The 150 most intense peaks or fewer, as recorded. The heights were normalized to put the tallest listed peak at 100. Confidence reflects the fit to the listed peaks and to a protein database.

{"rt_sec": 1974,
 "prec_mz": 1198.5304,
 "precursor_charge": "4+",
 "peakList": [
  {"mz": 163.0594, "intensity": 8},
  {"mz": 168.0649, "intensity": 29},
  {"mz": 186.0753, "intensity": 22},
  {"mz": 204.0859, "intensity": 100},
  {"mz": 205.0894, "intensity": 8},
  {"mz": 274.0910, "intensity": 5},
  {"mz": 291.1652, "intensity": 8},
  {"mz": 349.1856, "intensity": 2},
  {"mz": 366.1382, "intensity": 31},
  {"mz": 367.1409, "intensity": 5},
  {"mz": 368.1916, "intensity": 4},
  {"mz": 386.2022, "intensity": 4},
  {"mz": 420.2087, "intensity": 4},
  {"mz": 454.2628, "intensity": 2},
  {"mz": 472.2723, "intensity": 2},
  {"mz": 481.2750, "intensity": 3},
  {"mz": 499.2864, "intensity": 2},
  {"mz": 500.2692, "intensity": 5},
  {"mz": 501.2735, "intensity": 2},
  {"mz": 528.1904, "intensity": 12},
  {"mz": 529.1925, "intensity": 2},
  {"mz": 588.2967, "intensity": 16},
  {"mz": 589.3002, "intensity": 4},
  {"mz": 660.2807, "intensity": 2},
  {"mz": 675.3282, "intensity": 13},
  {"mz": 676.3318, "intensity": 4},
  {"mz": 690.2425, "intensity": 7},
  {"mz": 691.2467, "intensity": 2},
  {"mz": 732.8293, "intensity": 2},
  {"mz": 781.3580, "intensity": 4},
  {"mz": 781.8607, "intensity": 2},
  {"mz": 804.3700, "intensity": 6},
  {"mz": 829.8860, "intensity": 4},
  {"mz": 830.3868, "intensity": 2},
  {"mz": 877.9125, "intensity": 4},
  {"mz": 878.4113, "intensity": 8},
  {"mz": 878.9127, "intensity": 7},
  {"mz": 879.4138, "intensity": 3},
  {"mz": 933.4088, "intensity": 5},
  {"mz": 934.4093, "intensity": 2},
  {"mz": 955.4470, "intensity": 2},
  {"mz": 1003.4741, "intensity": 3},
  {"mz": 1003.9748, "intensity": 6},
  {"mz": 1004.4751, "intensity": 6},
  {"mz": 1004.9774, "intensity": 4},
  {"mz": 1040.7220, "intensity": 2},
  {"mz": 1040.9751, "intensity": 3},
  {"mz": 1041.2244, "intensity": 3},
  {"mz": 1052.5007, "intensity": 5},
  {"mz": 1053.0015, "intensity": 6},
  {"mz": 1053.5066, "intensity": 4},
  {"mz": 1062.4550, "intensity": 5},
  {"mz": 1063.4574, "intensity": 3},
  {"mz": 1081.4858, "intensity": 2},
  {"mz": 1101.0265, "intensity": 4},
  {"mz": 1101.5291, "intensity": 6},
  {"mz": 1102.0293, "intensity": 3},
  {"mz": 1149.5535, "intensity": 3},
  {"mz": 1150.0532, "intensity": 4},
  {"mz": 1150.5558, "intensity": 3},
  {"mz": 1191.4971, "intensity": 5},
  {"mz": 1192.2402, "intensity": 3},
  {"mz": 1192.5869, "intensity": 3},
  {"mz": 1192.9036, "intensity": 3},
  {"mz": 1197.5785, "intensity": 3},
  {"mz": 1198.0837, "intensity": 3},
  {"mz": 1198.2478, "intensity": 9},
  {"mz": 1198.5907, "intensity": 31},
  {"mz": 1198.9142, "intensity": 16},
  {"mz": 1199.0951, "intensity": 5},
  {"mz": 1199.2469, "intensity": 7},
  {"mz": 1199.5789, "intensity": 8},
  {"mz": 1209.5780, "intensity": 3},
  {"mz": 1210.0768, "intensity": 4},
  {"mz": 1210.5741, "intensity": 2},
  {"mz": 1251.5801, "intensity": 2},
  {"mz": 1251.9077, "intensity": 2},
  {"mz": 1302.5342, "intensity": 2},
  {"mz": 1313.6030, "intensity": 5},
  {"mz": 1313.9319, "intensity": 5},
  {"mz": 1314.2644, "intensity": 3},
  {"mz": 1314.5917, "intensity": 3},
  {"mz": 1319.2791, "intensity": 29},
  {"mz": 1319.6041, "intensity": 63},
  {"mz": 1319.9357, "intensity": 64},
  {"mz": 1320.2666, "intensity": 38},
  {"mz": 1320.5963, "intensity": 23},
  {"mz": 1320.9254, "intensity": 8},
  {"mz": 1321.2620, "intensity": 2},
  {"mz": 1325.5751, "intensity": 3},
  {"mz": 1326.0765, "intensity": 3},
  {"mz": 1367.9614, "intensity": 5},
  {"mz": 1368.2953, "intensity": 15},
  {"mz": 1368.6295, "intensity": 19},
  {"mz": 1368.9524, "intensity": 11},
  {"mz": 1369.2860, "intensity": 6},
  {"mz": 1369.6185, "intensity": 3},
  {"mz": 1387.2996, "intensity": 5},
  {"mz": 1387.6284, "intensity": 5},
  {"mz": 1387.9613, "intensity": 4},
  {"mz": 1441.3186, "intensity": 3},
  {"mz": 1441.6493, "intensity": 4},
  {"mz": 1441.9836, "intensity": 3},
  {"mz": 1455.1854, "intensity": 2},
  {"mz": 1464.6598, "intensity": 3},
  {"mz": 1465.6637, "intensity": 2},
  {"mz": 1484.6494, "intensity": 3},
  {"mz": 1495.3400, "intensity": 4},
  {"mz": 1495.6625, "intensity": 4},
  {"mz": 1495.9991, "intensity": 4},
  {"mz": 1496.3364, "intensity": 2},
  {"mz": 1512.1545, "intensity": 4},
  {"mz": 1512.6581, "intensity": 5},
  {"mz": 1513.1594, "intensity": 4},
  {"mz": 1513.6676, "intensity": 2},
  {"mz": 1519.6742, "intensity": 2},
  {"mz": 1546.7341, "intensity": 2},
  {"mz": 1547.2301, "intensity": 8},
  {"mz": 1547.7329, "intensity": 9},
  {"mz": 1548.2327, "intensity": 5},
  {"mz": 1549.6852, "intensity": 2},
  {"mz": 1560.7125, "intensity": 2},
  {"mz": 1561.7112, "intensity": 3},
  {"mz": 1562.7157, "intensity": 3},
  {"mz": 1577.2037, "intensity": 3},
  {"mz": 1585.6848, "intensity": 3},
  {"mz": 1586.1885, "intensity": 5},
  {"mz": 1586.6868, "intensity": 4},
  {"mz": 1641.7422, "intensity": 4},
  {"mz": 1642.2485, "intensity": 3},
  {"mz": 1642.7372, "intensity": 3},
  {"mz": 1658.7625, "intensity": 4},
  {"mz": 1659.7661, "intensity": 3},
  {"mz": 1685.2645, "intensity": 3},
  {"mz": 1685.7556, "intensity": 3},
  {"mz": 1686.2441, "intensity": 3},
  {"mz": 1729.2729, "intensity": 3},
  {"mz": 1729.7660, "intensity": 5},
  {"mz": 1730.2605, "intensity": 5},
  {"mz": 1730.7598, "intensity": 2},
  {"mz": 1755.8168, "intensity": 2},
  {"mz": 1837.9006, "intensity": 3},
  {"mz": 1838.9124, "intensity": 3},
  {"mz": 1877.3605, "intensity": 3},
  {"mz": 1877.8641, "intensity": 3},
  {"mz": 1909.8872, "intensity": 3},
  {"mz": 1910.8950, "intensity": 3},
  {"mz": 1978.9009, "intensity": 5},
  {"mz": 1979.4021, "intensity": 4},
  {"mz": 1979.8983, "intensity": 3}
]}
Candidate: LGNTISSLFGGGTTPDAKENGTDTVQEEEESPAEGSK with an N-glycan of about 1038 Da, composition not settled
Probability correct: 90%
Fragment ions: 168.06 oxonium HexNAc-2H2O, 186.08 oxonium HexNAc-H2O, 204.09 oxonium HexNAc, 205.09 oxonium HexNAc 13C, 291.17 y(3), 366.14 oxonium HexHexNAc, 367.14 oxonium HexHexNAc 13C, 368.19 b(4)-H2O, 386.20 b(4), 420.21 y(4), 481.28 b(5)-H2O, 499.29 b(5), 528.19 oxonium Hex2HexNAc, 529.19 oxonium Hex2HexNAc 13C, 588.30 y(6), 589.30 y(6) 13C, 660.28 y(12)++, 675.33 y(7), 676.33 y(7) 13C, 804.37 y(8), 933.41 y(9), 934.41 y(9) 13C, 1062.46 y(10), 1063.46 y(10) 13C, 1191.50 y(11), 1251.58 Y0+++, 1251.91 Y0+++ 13C, 1302.53 y(12)-NH3, 1319.28 Y1+++, 1319.60 Y1+++ 13C, 1319.94 Y1+++ 13C2, 1320.27 Y1+++ 13C3, 1519.67 y(14)

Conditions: Digest: trypsin. Fragmentation = HCD.